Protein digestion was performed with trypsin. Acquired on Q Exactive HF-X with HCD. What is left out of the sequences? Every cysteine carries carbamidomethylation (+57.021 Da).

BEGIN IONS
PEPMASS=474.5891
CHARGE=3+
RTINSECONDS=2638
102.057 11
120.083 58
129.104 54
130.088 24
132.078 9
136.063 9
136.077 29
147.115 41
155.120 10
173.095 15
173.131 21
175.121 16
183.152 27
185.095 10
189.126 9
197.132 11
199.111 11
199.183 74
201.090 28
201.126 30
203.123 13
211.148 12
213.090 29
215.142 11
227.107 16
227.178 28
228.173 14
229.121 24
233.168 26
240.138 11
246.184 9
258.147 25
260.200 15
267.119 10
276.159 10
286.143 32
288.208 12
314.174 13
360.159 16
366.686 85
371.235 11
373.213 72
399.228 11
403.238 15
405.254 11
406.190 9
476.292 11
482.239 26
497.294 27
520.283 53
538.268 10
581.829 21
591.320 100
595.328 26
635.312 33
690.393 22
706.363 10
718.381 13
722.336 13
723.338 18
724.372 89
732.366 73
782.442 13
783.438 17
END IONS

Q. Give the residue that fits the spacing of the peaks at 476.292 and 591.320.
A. The match is aspartate (D): gap 115.028, residue mass 115.027.

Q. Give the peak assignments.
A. E immonium = 102.06, F immonium = 120.08, y1-H2O = 129.10, y1-NH3 = 130.09, Y immonium = 136.08, y1 = 147.12, PD-CO internal = 185.10, VP internal = 197.13, PE-CO internal = 199.11, PD internal = 213.09, PE internal = 227.11, y2-H2O = 258.15, y2 = 276.16, ADV internal = 286.14, PDF internal = 360.16, y6(2+) = 366.69, y3 = 373.21, IADV internal = 399.23, b3 = 405.25, b4 = 476.29, y4 = 520.28, b5 = 591.32, y5 = 635.31, b6 = 690.39, y6 = 732.37

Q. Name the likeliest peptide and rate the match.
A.
1. KYIADVPDFPEK 99%

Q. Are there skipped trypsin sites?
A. Cleavage did not occur after K1; the total is 1.